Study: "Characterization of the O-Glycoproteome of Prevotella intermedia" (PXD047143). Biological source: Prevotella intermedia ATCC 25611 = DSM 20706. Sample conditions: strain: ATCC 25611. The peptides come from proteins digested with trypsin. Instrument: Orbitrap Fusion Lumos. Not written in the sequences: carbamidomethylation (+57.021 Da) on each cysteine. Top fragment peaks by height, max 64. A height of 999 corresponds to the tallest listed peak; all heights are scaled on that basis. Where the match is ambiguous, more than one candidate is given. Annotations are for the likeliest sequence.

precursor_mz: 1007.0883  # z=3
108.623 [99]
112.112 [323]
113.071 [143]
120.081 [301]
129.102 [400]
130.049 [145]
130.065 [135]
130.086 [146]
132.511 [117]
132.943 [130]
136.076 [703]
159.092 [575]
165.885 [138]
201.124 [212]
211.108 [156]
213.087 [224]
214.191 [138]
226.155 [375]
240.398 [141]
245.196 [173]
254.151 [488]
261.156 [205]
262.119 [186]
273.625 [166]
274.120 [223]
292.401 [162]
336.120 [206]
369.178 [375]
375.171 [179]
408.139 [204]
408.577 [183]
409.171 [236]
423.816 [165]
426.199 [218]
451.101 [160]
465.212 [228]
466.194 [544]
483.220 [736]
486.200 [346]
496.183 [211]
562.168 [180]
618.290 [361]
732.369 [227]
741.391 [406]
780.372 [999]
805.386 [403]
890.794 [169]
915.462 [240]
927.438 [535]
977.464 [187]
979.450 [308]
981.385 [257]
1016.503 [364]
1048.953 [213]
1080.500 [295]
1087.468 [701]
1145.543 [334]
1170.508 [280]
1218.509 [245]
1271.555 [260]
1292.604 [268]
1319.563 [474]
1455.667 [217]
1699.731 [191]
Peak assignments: 120.081 (imm. F), 136.076 (imm. Y), 159.092 (imm. W), 780.372 (y6), 927.438 (y7), 1087.468 (y8), 1218.509 (y9), 1319.563 (y10)
Matches:
1. EESWEDM(ox)KGDKWYTMCFPFEMTR	90%
PTMs: oxidation on M7; Elemental formula: C133H187N31O42S4; Theoretical neutral mass: 3018.2333 Da; Precursor mass error: +3.2 ppm; Bonds covered: 5 of 22; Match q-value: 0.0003; Protein match: Uncharacterized protein (CUB97_08005, A0A2D3M5J7); Stretches of unproven order: E1-Y13, P18-R23